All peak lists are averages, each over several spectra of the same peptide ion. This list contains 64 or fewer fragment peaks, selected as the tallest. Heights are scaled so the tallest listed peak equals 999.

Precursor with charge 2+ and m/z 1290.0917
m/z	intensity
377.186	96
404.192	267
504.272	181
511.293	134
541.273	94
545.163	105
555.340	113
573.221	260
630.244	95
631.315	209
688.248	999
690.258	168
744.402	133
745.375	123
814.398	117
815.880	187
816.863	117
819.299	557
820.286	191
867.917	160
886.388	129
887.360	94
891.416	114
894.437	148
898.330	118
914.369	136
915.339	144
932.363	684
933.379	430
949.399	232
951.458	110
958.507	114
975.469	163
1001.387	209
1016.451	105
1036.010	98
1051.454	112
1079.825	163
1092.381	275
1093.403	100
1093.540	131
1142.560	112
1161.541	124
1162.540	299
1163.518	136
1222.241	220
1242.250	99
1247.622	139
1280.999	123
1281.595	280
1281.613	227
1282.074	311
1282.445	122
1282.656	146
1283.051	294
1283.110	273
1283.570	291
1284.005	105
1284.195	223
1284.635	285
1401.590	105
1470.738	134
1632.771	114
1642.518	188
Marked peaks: y3 +C[Carbamidomethyl]PK (404.192) | y5 +QV (631.315) | y6 +I (744.402) | y8 +AC[Carbamidomethyl] (975.469) | y10 +AD (1161.541) | y13 +PLV (1470.738) | y14++ +C[Carbamidomethyl] (815.880) | b8 (949.399) | y18-NH3++ (1051.454) | b5-NH3 (573.221) | b6-NH3 (688.248) | b7-NH3 (819.299) | b8-NH3 (932.363) | b9-NH3 (1092.381) | b12-NH3 (1401.590) | prec-NH3++ (1281.595) | b8-NH3 isotope (933.379) | b9-NH3 isotope (1093.403)
Putative peptide: QFGQEDMLC[Carbamidomethyl]PLVADAC[Carbamidomethyl]IQVC[Carbamidomethyl]PK
Match probability: 90%
Mods: carbamidomethylation on C9, carbamidomethylation on C16 and carbamidomethylation on C20
Molecular formula: C109H175N29O35S4
Explained intensity: 42%
Backbone bonds with an ion: 7 of 21

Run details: The sample under study is from Zea mays. These are CID spectra.